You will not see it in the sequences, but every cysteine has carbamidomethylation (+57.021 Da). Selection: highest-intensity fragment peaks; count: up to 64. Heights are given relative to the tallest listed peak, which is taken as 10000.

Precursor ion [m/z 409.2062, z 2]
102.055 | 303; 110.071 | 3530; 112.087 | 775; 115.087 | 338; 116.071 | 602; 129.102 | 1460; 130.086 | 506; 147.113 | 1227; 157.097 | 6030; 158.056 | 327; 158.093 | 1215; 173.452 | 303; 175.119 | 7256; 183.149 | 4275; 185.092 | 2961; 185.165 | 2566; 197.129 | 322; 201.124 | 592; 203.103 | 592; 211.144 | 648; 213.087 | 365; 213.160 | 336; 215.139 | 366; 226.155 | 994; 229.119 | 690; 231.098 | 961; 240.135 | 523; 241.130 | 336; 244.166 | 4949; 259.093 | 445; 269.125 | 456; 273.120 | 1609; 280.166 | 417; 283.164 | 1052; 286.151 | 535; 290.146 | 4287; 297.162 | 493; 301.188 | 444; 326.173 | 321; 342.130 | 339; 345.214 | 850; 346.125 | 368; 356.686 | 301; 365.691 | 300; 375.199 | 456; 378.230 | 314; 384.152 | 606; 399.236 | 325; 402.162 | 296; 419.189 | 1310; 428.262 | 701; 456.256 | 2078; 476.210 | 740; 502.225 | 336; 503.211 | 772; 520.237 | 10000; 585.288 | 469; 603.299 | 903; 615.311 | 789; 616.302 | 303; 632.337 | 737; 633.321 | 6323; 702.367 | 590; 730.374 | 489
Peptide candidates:
1. SPITEDR | 99%
Mods: none; Elemental formula: C33H56N10O14; Theoretical neutral mass: 816.3977 Da; Mass error: +0.1 ppm; Cleavages seen: 6 of 6; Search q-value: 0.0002; From protein: Outer membrane insertion signal domain protein (HMPREF0397_0690, D5RBV5); Protein positions: 227-233; Order not shown by the fragments: none
Peaks accounted for: 520.237 -> y4; 175.119 -> y1; 633.321 -> y5; 157.097 -> a2; 290.146 -> y2; 183.149 -> internal PI-CO; 185.092 -> b2; 273.120 -> y2-NH3; 419.189 -> y3; 158.093 -> y1-NH3; 231.098 -> internal TE; 615.311 -> y5-H2O; 112.087 -> imm R-NH3; 503.211 -> y4-NH3; 211.144 -> internal PI; 203.103 -> internal TE-CO; 730.374 -> y6; 280.166 -> b3-H2O; 346.125 -> internal TED; 215.139 -> internal IT; 213.087 -> internal TE-H2O; 502.225 -> y4-H2O; 197.129 -> internal IT-H2O; 102.055 -> imm E; 356.686 -> y6-H2O++; 365.691 -> y6++; 402.162 -> y3-NH3
Probably mixed in: RELGHGSLAER (3+, m/z 408.89): 286.151 -> b2; 375.199 -> y3; 399.236 -> b3; 456.256 -> b4; 632.337 -> y6

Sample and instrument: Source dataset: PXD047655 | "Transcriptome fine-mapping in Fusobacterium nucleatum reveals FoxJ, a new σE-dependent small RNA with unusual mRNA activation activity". In terms of species, the sample is from Fusobacterium nucleatum subsp. nucleatum ATCC 23726. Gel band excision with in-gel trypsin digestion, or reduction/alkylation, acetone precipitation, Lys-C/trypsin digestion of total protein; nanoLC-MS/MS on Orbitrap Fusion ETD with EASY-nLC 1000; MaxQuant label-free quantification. Recorded for this sample: strain: ATCC 23726; material: cells; genome: NZ_CP028109.1. Proteolytic enzyme: trypsin. Spectra were acquired by HCD fragmentation; the instrument was Orbitrap Fusion.